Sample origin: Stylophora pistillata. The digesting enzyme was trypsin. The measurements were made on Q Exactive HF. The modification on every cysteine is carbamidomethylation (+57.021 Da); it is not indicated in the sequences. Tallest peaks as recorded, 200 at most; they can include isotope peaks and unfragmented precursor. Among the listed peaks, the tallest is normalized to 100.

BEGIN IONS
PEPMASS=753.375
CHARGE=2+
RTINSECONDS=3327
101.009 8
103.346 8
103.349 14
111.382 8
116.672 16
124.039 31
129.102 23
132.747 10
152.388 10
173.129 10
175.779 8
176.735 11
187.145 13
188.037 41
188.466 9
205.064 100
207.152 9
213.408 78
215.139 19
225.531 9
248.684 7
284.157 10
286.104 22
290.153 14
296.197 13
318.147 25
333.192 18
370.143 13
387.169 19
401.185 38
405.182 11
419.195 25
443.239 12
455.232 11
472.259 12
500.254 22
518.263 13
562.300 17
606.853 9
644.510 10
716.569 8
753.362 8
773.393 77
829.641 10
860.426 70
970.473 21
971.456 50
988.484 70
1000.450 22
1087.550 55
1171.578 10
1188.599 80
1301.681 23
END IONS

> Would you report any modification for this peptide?
Yes. Reportable: oxidation on M2.

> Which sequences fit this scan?
GM[+15.9949]ITVQSPNTQWK (confidence 0.99)

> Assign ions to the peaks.
- 129.102: y1-H2O
- 187.145: internal IT-CO
- 205.064: b2
- 215.139: internal IT
- 290.153: a3
- 318.147: b3
- 333.192: y2
- 401.185: b4-H2O
- 419.195: b4
- 443.239: y3-H2O
- 500.254: b5-H2O
- 518.263: b5
- 562.300: y4
- 773.393: y6
- 860.426: y7
- 970.473: y8-H2O
- 971.456: y8-NH3
- 988.484: y8
- 1087.550: y9
- 1171.578: y10-NH3
- 1188.599: y10
- 1301.681: y11

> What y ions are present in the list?
y2, y4, y6, y7, y8, y9, y10 and y11.

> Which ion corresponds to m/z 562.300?
m/z 562.300 is y4: the last 4 residues (TQWK), charge 1+.

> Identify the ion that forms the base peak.
At m/z 205.064 the ion is b2, which denotes the first 2 residues (GM), charge 1+.

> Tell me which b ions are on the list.
b2, b3, b4 and b5.